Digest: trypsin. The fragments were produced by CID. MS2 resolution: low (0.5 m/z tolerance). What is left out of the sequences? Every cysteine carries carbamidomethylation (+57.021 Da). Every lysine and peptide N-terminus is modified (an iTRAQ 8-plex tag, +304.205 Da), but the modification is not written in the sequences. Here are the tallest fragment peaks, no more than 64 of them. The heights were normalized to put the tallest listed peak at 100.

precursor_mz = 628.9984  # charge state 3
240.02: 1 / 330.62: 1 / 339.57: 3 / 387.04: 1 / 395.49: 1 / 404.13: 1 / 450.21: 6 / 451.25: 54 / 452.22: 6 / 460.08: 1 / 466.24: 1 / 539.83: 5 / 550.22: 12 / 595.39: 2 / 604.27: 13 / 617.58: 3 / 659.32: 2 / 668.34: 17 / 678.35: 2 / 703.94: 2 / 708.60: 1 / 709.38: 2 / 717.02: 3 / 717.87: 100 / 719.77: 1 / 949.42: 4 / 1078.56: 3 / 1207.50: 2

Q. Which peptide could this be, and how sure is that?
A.
* AQNDSEEEQVK | 99%

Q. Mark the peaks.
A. 339.57 (y3++), 451.25 (y1), 452.22 (y1 isotope), 539.83 (b7++), 550.22 (y2), 604.27 (b8++), 668.34 (b9++), 678.35 (y3), 717.87 (b10++), 949.42 (b6), 1078.56 (b7), 1207.50 (b8)